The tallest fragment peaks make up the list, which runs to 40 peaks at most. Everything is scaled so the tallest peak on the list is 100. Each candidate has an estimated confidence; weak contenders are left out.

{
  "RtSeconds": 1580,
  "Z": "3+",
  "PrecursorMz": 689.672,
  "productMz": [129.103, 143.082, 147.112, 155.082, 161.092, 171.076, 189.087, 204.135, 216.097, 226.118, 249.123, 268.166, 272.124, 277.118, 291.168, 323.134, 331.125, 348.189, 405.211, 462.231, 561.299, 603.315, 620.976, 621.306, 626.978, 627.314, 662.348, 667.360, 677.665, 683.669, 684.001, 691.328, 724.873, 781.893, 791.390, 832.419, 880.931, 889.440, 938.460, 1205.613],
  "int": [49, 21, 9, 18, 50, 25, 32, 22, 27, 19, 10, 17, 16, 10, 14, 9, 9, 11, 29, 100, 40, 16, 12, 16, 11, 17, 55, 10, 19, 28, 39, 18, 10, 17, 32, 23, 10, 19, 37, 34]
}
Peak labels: 147.112 = y1 | 204.135 = y2 | 291.168 = y3 | 348.189 = y4 | 405.211 = y5 | 462.231 = y6 | 561.299 = y7 | 662.348 = y8 | 791.390 = y9 | 938.460 = y10 | 1205.613 = y13 | 603.315 = y13^2 | 667.360 = y14^2 | 724.873 = y15^2 | 781.893 = y16^2 | 832.419 = y17^2 | 889.440 = y18^2 | 626.978 = y19^3 | 189.087 = b2 | 129.103 = y1-H2O | 880.931 = y18-NH3^2 | 171.076 = b2-H2O | 272.124 = b3-H2O | 161.092 = a2 | 683.669 = precursor-H2O^3 | 684.001 = precursor-NH3^3 | 155.082 = int(PG) | 216.097 = int(TN) | 249.123 = int(FE-CO) | 268.166 = int(PGI) | 277.118 = int(FE) | 331.125 = int(TND) | 627.314 = y19^3 13C
Ranked matches:
1. TSTNTNDKPGIFETVGGGSGK (firm)
PTMs: none
Matched intensity: 88%
Cleavages seen: 17 of 20
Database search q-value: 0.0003
Protein: Uncharacterized protein DDB_G0290685 (DDB_G0290685, Q54G14)
Organism: Dictyostelium discoideum
Neutral mass: 2065.994 Da

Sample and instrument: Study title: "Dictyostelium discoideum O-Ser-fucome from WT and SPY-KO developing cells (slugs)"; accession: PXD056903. Sample species: Dictyostelium discoideum. Experimental condition: strain: AX3; genotype: wild type; treatment: immunoprecipitation with anti-O-Ser-fucose antibody; extract: anti-FOS immunoprecipitate. Enzymatic digestion was performed using trypsin. MS/MS on Q Exactive Plus, fragmentation by HCD.